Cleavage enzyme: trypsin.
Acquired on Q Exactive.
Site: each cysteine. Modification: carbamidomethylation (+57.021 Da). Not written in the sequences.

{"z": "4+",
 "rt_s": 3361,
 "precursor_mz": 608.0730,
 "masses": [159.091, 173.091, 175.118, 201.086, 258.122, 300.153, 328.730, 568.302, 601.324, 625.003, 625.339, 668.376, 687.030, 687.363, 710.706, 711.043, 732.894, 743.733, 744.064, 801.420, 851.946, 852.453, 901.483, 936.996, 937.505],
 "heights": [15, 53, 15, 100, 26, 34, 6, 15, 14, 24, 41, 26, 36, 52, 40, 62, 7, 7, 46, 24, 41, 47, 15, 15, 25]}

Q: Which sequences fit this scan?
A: AEVAWAVTHEGAAHLDDVLLRR
Posterior probability: 0.99

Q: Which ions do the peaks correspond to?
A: 201.09 [b2], 711.04 [y19+++ M+1], 173.09 [a2], 687.36 [y18+++ M+1], 852.45 [y15++ M+1], 851.95 [y15++], 625.34 [y17+++ M+1], 710.71 [y19+++], 687.03 [y18+++], 300.15 [b3], 668.38 [y12++], 258.12 [int. AW], 937.51 [y17++ M+1], 625.00 [y17+++], 801.42 [y14++], 937.00 [y17++], 901.48 [y16++], 568.30 [y15+++], 159.09 [W immonium], 175.12 [y1], 601.32 [y16+++], 732.89 [y13++], 743.73 [y20+++], 328.73 [y5++]

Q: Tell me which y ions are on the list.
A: y1, y5, y12, y13, y14, y15, y16, y17, y18, y19 and y20.

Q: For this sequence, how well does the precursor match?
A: The error is +0.7 ppm, given a calculated m/z of 608.0726.

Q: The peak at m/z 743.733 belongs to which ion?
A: The peak at m/z 743.733 is the ion y20+++, which here means the last 20 residues (VAWAVTHEGAAHLDDVLLRR), charge 3+.

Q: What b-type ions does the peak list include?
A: b2 and b3.